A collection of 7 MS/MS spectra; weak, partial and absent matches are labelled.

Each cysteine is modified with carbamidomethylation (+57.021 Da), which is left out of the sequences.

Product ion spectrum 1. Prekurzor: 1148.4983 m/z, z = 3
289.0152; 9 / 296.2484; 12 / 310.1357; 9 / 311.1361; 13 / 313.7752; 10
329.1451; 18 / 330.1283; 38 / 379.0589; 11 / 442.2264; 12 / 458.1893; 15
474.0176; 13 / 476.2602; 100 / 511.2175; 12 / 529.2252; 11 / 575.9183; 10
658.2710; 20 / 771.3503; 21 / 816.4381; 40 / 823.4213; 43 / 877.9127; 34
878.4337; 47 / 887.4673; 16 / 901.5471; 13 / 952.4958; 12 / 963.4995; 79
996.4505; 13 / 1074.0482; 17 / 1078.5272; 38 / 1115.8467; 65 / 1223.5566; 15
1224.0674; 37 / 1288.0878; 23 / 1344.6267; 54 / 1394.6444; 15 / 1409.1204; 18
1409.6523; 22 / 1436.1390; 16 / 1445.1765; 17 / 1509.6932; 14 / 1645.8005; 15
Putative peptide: no confident match

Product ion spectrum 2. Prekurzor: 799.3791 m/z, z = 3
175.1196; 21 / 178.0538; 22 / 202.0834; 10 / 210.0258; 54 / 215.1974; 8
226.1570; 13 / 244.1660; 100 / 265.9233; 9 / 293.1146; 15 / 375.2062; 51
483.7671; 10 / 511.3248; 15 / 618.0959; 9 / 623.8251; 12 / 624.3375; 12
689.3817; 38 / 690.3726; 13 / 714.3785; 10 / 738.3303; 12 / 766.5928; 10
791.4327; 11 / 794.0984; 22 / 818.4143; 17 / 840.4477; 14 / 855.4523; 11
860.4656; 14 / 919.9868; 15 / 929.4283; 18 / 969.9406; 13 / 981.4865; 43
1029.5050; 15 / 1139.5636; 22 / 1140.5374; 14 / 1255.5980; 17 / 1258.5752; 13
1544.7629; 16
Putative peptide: unidentified

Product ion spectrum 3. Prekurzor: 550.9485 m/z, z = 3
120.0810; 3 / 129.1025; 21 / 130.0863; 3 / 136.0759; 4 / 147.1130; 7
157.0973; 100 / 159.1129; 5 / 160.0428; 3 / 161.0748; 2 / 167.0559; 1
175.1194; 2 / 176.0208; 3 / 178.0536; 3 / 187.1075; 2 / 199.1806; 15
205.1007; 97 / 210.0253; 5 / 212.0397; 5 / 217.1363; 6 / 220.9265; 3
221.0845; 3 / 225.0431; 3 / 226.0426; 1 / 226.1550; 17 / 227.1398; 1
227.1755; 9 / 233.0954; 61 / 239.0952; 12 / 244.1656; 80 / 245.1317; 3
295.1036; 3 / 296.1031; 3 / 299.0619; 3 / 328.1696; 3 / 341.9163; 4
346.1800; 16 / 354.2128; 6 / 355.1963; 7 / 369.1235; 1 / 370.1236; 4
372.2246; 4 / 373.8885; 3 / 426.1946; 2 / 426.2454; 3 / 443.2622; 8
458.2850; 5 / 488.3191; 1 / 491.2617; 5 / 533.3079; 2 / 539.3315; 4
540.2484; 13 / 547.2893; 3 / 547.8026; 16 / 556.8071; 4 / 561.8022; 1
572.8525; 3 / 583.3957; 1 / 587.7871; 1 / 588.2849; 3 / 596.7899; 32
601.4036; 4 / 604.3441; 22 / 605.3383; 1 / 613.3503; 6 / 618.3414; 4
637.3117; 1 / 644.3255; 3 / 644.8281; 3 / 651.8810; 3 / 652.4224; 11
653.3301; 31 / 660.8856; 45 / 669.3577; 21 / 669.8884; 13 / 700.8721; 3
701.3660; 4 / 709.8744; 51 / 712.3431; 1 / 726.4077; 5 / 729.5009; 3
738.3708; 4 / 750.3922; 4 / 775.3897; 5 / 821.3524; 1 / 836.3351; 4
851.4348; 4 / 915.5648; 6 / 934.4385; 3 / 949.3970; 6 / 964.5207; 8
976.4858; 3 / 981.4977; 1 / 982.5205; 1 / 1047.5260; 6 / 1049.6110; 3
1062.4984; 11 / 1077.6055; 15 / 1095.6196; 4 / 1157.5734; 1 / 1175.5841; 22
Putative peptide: TMLLLSRS(+79.97)PEAQPK
Confidence: 80%
Not ruled out: TMLLLS(+79.97)RSPEAQPK [20%]
The site of the modification is ambiguous.
Fragment annotation, assuming the first: 147.1130 is y1, 244.1656 is y2, 372.2246 is y3, 443.2622 is y4, 669.3577 is y6, 596.7899 is y10^2+, 653.3301 is y11^2+, 709.8744 is y12^2+, 775.3897 is y13^2+, 233.0954 is b2, 346.1800 is b3, 129.1025 is y1-H2O, 130.0863 is y1-NH3, 226.1550 is y2-H2O, 227.1398 is y2-NH3, 354.2128 is y3-H2O, 355.1963 is y3-NH3, 547.8026 is y10-H3PO4^2+, 587.7871 is y10-H2O^2+, 604.3441 is y11-H3PO4^2+, 644.3255 is y11-H2O^2+, 660.8856 is y12-H3PO4^2+, 700.8721 is y12-H2O^2+, 701.3660 is y12-NH3^2+, 726.4077 is y13-H3PO4^2+, 328.1696 is b3-H2O, 1062.4984 is b9-NH3, 205.1007 is a2, 199.1806 is int. LL-CO, 217.1363 is int. ML-CO, 227.1755 is int. LL, 245.1317 is int. ML, 426.1946 is int. PEAQ, 644.8281 is y11-H2O^2+ isotope

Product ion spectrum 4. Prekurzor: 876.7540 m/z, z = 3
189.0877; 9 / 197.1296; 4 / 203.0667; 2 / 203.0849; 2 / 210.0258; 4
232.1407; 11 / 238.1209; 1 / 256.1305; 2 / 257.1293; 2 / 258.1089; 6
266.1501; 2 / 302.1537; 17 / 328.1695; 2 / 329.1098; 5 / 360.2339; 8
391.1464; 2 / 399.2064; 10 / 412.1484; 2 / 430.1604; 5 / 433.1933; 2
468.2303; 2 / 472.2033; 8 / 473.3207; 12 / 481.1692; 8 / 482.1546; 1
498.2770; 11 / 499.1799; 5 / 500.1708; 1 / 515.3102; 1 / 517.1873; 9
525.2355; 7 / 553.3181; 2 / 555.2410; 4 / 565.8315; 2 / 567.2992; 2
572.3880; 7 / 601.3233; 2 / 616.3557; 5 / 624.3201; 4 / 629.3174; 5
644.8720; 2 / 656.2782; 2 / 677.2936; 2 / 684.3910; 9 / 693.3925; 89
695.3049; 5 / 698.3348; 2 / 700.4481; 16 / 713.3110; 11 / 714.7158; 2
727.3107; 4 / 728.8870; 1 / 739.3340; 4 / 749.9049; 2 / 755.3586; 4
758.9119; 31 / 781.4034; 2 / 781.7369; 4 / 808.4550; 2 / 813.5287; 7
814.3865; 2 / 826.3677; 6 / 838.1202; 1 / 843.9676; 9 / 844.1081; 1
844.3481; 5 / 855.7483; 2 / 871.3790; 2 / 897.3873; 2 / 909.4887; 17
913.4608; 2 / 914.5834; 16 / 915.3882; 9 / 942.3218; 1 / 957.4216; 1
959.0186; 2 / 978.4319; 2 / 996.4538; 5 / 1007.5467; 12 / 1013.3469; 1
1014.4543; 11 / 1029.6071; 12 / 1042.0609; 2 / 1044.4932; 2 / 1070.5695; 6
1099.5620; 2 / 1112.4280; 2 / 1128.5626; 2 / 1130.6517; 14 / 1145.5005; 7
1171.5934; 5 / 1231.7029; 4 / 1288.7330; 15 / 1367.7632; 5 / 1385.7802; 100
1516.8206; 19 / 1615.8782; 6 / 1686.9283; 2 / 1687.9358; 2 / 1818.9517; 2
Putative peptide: STSDGS(+79.97)PVMAVMPGTTDTIQVLKGR
Confidence: 99%
Fragment annotation: 232.1407 is y2, 360.2339 is y3, 473.3207 is y4, 572.3880 is y5, 700.4481 is y6, 813.5287 is y7, 914.5834 is y8, 1029.6071 is y9, 515.3102 is y9^2+, 1130.6517 is y10, 565.8315 is y10^2+, 1231.7029 is y11, 616.3557 is y11^2+, 1288.7330 is y12, 644.8720 is y12^2+, 1385.7802 is y13, 693.3925 is y13^2+, 1516.8206 is y14, 758.9119 is y14^2+, 1615.8782 is y15, 808.4550 is y15^2+, 1686.9283 is y16, 843.9676 is y16^2+, 909.4887 is y17^2+, 959.0186 is y18^2+, 1007.5467 is y19^2+, 189.0877 is b2, 391.1464 is b4, 942.3218 is b9, 1112.4280 is b11, 1367.7632 is y13-H2O, 684.3910 is y13-H2O^2+, 749.9049 is y14-H2O^2+, 1042.0609 is y20-H3PO4^2+, 1070.5695 is y21-H3PO4^2+, 1171.5934 is y23-H3PO4^2+, 258.1089 is b3-H2O, 430.1604 is b5-H2O, 517.1873 is b6-H3PO4, 713.3110 is b8-H3PO4, 844.3481 is b9-H3PO4, 915.3882 is b10-H3PO4, 1014.4543 is b11-H3PO4, 1145.5005 is b12-H3PO4, 197.1296 is int. PV, 203.0667 is int. SD, 203.0849 is int. MA, 238.1209 is int. PGT-H2O, 256.1305 is int. PGT, 302.1537 is int. VMA, 328.1695 is int. PVM, 399.2064 is int. PVMA, 433.1933 is int. MAVM, 472.2033 is int. PGTTD, 498.2770 is int. PVMAV, 629.3174 is int. PVMAVM, 1687.9358 is y16 isotope

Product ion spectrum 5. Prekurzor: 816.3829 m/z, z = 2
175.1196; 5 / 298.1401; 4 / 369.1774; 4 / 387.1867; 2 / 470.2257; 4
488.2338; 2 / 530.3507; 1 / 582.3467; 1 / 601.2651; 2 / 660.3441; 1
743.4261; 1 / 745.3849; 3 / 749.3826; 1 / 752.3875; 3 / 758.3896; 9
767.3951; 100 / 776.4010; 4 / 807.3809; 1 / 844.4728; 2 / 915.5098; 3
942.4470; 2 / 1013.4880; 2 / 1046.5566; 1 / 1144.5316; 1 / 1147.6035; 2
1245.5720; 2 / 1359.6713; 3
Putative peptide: (+42.01)-ATTATMATSGS(+79.97)ARKR
Confidence: 55%
Not ruled out: (+42.01)-ATTATMATS(+79.97)GSARKR [40%]
The site of the modification is ambiguous.
Fragment annotation, assuming the first: 175.1196 is y1, 530.3507 is y4, 942.4470 is y8, 1013.4880 is y9, 1144.5316 is y10, 1245.5720 is y11, 387.1867 is b4, 488.2338 is b5, 743.4261 is y7-H3PO4, 844.4728 is y8-H3PO4, 915.5098 is y9-H3PO4, 1046.5566 is y10-H3PO4, 1147.6035 is y11-H3PO4, 660.3441 is y13-H3PO4^2+, 298.1401 is b3-H2O, 369.1774 is b4-H2O, 470.2257 is b5-H2O, 601.2651 is b6-H2O, 1359.6713 is b14-H3PO4, 767.3951 is prec-H3PO4^2+, 807.3809 is prec-H2O^2+

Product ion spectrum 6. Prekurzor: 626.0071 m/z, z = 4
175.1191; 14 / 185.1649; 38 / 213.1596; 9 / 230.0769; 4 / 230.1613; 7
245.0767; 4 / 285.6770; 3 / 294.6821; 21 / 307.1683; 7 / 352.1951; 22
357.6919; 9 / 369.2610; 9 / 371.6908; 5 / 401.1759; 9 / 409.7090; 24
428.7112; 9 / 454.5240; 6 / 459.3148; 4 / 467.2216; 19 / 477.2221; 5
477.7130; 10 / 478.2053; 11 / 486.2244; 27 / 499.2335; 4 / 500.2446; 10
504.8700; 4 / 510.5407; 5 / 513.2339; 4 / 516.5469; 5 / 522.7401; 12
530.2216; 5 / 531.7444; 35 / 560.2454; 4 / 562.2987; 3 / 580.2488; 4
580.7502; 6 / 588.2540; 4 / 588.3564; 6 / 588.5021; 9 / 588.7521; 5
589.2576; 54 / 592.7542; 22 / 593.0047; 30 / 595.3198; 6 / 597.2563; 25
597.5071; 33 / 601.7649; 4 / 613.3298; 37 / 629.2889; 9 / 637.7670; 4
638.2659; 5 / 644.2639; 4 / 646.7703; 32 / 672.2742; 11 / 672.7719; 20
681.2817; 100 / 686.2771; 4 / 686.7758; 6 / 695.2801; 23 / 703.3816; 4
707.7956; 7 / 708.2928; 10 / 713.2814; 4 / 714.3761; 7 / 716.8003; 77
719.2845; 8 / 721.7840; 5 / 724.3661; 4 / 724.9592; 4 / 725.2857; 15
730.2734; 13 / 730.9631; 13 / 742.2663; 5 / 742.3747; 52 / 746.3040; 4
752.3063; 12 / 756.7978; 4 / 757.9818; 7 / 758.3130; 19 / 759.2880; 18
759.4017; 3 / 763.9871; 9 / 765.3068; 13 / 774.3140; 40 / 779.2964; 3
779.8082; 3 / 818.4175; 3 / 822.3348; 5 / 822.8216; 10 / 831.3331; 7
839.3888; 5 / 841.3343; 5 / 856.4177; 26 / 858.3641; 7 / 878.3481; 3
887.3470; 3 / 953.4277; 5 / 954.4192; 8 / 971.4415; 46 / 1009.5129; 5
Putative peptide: LVREDENDAS(+79.97)DDEDDDEKRR
Confidence: 99%
Fragment annotation: 175.1191 is y1, 459.3148 is y3, 230.1613 is y3^2+, 588.3564 is y4, 294.6821 is y4^2+, 703.3816 is y5, 352.1951 is y5^2+, 818.4175 is y6, 409.7090 is y6^2+, 467.2216 is y7^2+, 531.7444 is y8^2+, 589.2576 is y9^2+, 646.7703 is y10^2+, 730.2734 is y11^2+, 213.1596 is b2, 369.2610 is b3, 613.3298 is b5, 307.1683 is b5^2+, 742.3747 is b6, 371.6908 is b6^2+, 856.4177 is b7, 428.7112 is b7^2+, 971.4415 is b8, 486.2244 is b8^2+, 285.6770 is y4-H2O^2+, 522.7401 is y8-H2O^2+, 580.2488 is y9-H2O^2+, 637.7670 is y10-H2O^2+, 681.2817 is y11-H3PO4^2+, 716.8003 is y12-H3PO4^2+, 774.3140 is y13-H3PO4^2+, 831.3331 is y14-H3PO4^2+, 595.3198 is b5-H2O, 724.3661 is b6-H2O, 839.3888 is b7-NH3, 953.4277 is b8-H2O, 954.4192 is b8-NH3, 477.2221 is b8-H2O^2+, 477.7130 is b8-NH3^2+, 513.2339 is b9-NH3^2+, 185.1649 is a2, 714.3761 is a6, 230.0769 is int. ND, 245.0767 is int. ED, 401.1759 is int. RED, 500.2446 is int. VRED, 530.2216 is int. REDE, 580.7502 is y9-H2O^2+ isotope, 638.2659 is y10-H2O^2+ isotope

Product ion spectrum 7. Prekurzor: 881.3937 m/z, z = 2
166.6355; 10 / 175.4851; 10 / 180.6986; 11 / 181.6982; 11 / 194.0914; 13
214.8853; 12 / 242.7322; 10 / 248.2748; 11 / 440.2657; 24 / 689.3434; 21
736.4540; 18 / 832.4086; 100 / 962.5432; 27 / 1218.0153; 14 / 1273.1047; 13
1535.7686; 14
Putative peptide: no peptide assigned

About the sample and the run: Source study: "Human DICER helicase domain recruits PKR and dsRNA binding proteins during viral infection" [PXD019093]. The sample originates from Homo sapiens. The study asks how the RNase DICER takes part in the antiviral response of human cells. It maps the DICER interactome by anti-HA immunoprecipitation and mass spectrometry in DICER-knockout HEK293T cells complemented with FLAG-HA-tagged DICER. These cells were mock-infected or infected with Sindbis virus or Semliki forest virus, and anti-MYC immunoprecipitation served as the control. Instrument | Q Exactive.